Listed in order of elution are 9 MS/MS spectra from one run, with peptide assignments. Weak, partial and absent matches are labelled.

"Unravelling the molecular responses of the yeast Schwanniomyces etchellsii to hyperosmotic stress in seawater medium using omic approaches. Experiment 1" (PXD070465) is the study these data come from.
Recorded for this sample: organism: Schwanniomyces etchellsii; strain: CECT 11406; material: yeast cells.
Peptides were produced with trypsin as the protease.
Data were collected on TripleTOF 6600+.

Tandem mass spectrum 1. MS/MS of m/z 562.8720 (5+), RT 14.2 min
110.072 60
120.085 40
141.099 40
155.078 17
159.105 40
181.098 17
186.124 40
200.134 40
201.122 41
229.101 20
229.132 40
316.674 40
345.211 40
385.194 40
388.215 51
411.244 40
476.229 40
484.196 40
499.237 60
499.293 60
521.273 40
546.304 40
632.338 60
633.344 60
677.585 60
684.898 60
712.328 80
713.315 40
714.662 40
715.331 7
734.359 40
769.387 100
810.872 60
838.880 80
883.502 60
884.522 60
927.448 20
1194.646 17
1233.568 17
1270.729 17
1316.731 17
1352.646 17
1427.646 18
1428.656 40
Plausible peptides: {"NLQEGKPMHVGPVSGRDSC[Carbamidomethyl]EPFSGPK": 0.60, "another sequence or form": 0.40}
Peak annotations: 388.215 y4, 632.338 y6, 316.674 y6^2, 712.328 y13^2, 838.880 y16^2, 110.072 immonium H

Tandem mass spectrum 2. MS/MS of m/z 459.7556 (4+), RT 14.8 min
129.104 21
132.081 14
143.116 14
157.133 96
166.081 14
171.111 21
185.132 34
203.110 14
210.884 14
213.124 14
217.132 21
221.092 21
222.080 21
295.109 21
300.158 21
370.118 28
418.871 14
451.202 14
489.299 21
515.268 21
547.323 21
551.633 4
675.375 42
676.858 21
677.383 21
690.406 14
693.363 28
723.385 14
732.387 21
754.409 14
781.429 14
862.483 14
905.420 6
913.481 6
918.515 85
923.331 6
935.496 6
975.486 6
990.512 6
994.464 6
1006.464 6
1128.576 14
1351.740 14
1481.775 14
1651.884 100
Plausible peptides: {"ALGLEPKHESVWDKVK": 0.90}
PTMs: none
Elemental formula: C84H134N22O24
Matched intensity: 37%
Order taken from the database: A1-L2, G3-L4, P6-H8, E9-V11, D13-K16
Peak annotations: 489.299 y4, 675.375 y5, 990.512 y8, 676.858 y11^2, 1481.775 y12, 1651.884 y14, 185.132 b2, 732.387 y12-H2O^2, 157.133 a2

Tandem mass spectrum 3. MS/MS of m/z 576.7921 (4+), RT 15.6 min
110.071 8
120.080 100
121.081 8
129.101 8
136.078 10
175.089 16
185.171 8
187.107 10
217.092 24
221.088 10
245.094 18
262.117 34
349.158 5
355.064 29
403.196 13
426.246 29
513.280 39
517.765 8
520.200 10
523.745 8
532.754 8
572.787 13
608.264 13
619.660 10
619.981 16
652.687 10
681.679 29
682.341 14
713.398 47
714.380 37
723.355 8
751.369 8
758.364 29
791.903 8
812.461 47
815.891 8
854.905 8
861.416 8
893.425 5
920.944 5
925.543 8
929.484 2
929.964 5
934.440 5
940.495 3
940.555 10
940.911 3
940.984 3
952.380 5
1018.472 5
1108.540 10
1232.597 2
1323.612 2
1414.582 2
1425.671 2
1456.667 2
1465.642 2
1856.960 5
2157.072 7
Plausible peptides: {"FNSVINNHDNSHLVTVSPGPR": 0.90}
PTMs: none
Elemental formula: C99H154N32O32
Matched intensity: 48%
Order taken from the database: S3-V4, I5-H12, T15-V16, P18-R21
Peak annotations: 426.246 y4, 513.280 y5, 713.398 y7, 812.461 y8, 925.543 y9, 1856.960 y17, 619.660 y17^3, 681.679 y19^3, 2157.072 y20, 262.117 b2, 245.094 b2-NH3, 187.107 SV internal, 110.071 immonium H, 120.080 immonium F

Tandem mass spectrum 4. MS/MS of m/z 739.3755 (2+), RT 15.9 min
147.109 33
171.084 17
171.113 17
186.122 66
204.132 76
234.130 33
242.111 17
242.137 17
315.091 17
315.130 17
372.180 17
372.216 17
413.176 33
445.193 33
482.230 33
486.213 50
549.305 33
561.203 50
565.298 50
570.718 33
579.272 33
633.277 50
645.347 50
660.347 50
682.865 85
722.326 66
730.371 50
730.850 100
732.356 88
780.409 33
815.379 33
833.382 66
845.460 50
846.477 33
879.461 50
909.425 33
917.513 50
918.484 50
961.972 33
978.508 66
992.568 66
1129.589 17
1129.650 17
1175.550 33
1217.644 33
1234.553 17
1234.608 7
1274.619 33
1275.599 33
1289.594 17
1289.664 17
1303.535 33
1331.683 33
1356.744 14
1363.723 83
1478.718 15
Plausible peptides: {"NFSHFVTPSSAVGK": 0.99}
PTMs: none
Elemental formula: C67H100N18O20
Matched intensity: 44%
Order taken from the database: F2-S3, P8-A11
Peak annotations: 147.109 y1, 204.132 y2, 645.347 y7, 845.460 y9, 1129.589 y11, 565.298 y11^2, 1363.723 y13, 486.213 b4, 633.277 b5, 732.356 b6, 833.382 b7, 1175.550 b11, 1274.619 b12, 186.122 y2-H2O, 815.379 b7-H2O, 579.272 b11-H2O^2, 730.371 precursor-H2O^2, 730.850 precursor-NH3^2

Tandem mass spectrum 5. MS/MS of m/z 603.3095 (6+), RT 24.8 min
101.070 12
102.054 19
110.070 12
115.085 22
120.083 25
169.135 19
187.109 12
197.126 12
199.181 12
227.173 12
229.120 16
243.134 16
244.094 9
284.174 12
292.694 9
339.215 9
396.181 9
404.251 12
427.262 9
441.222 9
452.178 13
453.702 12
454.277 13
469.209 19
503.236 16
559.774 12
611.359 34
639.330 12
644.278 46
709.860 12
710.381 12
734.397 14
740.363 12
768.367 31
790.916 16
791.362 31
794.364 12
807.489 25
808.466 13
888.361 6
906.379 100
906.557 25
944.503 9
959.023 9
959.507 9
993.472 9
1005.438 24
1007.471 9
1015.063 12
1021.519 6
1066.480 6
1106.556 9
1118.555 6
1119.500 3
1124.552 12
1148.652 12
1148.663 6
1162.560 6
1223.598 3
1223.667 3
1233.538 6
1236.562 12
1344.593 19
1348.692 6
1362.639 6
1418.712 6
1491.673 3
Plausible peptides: {"VKHFVPVVNQIEYHPQLPQQDLVDFC[Carbamidomethyl]AEHK": 0.90}
PTMs: carbamidomethylation on C26
Elemental formula: C165H248N44O46S
Matched intensity: 54%
Order taken from the database: V1-V5, P6-V7, N9-Q10, I11-L17, P18-Q20, C26-E28, H29-K30
Peak annotations: 284.174 y2, 644.278 y5, 791.362 y6, 396.181 y6^2, 906.379 y7, 1005.438 y8, 503.236 y8^2, 559.774 y9^2, 1233.538 y10, 611.359 b5, 807.489 b7, 404.251 b7^2, 906.557 b8, 1148.663 b10, 1015.063 b17^2, 888.361 y7-H2O, 1344.593 y11-NH3, 229.120 DL internal, 243.134 IE internal, 244.094 QD internal, 469.209 PQQD internal, 101.070 immonium Q, 102.054 immonium E, 110.070 immonium H, 120.083 immonium F

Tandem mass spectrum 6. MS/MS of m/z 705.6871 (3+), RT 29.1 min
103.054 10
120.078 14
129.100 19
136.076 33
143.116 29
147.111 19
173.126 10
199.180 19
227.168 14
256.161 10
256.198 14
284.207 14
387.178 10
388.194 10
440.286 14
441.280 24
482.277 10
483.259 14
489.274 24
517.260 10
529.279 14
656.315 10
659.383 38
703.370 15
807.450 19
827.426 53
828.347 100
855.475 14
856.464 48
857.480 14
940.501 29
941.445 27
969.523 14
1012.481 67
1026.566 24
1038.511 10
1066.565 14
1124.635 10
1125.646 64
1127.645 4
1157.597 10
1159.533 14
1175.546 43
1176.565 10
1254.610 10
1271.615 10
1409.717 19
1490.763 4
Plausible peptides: {"LLVDGTNNIYALGDC[Carbamidomethyl]TFTK": 0.90}
PTMs: carbamidomethylation on C15
Elemental formula: C93H147N23O31S
Matched intensity: 41%
Order taken from the database: L1-N8, G13-D14, C15-T18
Peak annotations: 147.111 y1, 656.315 y5, 828.347 y7, 941.445 y8, 1012.481 y9, 1175.546 y10, 827.426 b8, 940.501 b9, 1271.615 y11-NH3, 1157.597 b11-NH3, 199.180 a2, 136.076 immonium Y

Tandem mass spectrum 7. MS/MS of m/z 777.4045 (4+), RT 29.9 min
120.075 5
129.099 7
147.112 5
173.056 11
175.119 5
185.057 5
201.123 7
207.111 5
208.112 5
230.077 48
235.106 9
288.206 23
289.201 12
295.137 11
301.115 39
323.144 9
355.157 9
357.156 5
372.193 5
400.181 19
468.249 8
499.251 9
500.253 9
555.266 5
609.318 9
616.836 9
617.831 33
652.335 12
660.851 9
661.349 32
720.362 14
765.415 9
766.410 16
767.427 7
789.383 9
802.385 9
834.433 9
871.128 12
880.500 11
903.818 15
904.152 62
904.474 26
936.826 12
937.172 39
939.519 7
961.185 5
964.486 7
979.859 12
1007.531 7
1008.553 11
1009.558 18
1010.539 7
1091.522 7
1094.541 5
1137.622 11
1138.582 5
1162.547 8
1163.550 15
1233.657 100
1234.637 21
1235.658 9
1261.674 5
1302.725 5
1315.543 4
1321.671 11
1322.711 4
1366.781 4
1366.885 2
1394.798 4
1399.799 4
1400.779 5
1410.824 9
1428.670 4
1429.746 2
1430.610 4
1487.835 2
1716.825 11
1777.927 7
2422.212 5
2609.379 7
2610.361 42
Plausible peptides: {"DGGAVVPLRVDTIVISSQHAEEISTEDLR": 0.90}
PTMs: none
Elemental formula: C132H220N38O48
Matched intensity: 19%
Order taken from the database: D1-G2, P7-H19, E21-I23, S24-D27
Peak annotations: 175.119 y1, 288.206 y2, 720.362 y6, 1091.522 y9, 1162.547 y10, 173.056 b2, 230.077 b3, 301.115 b4, 400.181 b5, 499.251 b6, 1008.553 b20^2, 1487.835 b15-H2O

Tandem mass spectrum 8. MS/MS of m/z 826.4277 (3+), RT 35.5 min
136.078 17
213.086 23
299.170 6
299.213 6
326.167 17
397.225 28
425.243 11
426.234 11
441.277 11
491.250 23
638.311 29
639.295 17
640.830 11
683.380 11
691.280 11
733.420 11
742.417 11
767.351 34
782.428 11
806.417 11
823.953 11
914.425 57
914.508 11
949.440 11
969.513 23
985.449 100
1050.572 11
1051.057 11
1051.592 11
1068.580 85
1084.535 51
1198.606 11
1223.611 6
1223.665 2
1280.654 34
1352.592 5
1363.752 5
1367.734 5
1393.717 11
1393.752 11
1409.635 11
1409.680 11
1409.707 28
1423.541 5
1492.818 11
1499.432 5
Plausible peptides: {"AVQGILHSYVPDLVAFEFTDQK": 0.90}
PTMs: none
Elemental formula: C115H173N27O34
Matched intensity: 66%
Order taken from the database: A1-Q3, G4-Y9, P11-D12, T19-K22
Peak annotations: 491.250 y4, 638.311 y5, 767.351 y6, 914.425 y7, 985.449 y8, 1084.535 y9, 1409.707 y12, 299.170 b3, 969.513 b9, 1068.580 b10, 1280.654 b12, 640.830 b12^2, 1393.752 b13, 1492.818 b14, 782.428 b15^2, 1050.572 b10-H2O, 213.086 PD internal, 136.078 immonium Y

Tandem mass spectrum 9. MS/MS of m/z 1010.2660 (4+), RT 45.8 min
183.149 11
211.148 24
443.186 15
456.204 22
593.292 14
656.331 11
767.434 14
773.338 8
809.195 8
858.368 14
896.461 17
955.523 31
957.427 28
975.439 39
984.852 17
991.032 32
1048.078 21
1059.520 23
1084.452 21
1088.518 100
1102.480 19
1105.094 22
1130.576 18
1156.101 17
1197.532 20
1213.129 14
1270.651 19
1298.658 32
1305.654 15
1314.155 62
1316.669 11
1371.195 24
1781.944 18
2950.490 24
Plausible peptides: {"FGDPETQTVLPLLSDDTDLAQVMLAAAEHRLDSVELK": 0.90}
PTMs: none
Elemental formula: C176H285N45O61S
Matched intensity: 61%
Order taken from the database: F1-V9, P11-L12, D16-T17, D18-L19, V22-K37
Peak annotations: 1781.944 y16, 955.523 y17^2, 991.032 y18^2, 1105.094 y20^2, 1213.129 y22^2, 1270.651 y23^2, 1314.155 y24^2, 2950.490 y27, 975.439 b9, 1088.518 b10, 1298.658 b12, 767.434 y14-H2O^2, 1305.654 y24-NH3^2, 858.368 b8-H2O, 957.427 b9-H2O, 656.331 PETQTV internal